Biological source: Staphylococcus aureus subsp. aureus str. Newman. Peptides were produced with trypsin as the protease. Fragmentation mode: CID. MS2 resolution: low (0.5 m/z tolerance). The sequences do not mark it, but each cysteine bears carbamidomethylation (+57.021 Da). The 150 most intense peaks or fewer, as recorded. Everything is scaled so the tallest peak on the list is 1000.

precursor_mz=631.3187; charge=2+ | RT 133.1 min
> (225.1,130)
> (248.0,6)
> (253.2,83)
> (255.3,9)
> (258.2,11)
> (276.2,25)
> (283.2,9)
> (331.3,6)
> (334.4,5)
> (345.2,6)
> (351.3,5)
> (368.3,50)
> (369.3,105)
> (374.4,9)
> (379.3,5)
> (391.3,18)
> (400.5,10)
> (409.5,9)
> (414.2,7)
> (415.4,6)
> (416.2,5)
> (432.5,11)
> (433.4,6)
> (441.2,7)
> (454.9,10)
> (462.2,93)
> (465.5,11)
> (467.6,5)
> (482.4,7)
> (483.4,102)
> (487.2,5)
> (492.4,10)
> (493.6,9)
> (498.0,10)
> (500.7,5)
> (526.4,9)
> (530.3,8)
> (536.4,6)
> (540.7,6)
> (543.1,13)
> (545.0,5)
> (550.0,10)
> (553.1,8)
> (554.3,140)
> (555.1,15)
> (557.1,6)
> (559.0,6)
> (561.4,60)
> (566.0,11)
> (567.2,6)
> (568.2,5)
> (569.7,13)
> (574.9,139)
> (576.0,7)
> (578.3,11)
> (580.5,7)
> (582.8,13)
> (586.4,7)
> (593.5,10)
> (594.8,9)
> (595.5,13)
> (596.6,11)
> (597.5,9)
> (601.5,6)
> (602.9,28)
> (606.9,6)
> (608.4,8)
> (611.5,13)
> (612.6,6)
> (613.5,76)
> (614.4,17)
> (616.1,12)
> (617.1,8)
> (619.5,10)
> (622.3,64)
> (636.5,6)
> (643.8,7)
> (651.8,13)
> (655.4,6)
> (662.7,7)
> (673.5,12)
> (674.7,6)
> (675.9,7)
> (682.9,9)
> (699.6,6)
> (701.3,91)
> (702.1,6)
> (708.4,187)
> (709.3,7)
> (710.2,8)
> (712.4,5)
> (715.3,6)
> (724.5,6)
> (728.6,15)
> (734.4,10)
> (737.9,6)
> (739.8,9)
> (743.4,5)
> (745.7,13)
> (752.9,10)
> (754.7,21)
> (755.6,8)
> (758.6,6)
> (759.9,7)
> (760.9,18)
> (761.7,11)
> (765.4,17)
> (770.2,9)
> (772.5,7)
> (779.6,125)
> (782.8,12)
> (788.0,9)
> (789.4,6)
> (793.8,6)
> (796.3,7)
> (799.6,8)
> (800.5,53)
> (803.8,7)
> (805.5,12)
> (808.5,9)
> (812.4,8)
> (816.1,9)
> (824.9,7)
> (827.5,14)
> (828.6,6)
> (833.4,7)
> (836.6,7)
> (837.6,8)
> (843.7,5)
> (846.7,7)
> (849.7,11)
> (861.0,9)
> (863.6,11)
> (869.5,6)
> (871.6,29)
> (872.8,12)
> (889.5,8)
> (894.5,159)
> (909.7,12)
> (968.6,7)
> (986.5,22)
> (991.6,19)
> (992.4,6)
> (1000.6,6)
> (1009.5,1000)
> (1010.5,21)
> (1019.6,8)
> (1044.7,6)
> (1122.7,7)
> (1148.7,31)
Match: not identified